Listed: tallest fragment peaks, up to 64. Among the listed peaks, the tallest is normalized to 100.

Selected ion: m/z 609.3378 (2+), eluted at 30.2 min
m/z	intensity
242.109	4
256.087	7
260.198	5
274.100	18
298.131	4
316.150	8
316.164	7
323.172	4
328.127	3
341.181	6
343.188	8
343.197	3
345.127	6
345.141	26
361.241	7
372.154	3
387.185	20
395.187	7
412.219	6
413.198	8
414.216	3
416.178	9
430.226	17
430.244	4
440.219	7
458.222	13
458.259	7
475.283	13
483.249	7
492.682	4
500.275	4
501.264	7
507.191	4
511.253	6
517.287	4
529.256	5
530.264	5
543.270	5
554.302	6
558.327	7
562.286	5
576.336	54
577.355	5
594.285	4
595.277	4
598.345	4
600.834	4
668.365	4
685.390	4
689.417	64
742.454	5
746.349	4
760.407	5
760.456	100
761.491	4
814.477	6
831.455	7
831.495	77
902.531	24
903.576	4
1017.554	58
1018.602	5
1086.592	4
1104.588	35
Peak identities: 260.20 -> y2, 316.15 -> b3, 345.14 -> int. SDAA, 361.24 -> y3, 387.19 -> b4, 430.23 -> a5, 440.22 -> b5-H2O, 458.22 -> b5, 458.26 -> y4-NH3, 475.28 -> y4, 500.28 -> y10-H2O^2, 501.26 -> a6, 511.25 -> b6-H2O, 529.26 -> b6, 558.33 -> y5-H2O, 576.34 -> y5, 600.83 -> parent-NH3^2, 689.42 -> y6, 742.45 -> y7-H2O, 760.46 -> y7, 814.48 -> y8-NH3, 831.50 -> y8, 902.53 -> y9, 1017.55 -> y10, 1086.59 -> y11-H2O, 1104.59 -> y11
Leading candidate: LSDAAALTNTLK
Confidence: confident, 99%
Runners-up: none
PTMs: none; Theoretical neutral mass: 1216.6663 Da; Share of listed intensity explained: 74%; Bond coverage: 10 of 11; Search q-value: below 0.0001; Source protein: S-layer protein (rsaA, P35828); Protein positions: 41-52; Taxon: Caulobacter vibrioides; Precursor neutral mass: 1216.661 Da; Specificity: one end was not made by the enzyme; Order taken from the database: L11-K12

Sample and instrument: In terms of species, the sample is from Caulobacter vibrioides NA1000. Conditions of this sample: strain: NA1000; medium: PYE. Cleaved with trypsin. For these measurements the instrument was timsTOF Pro.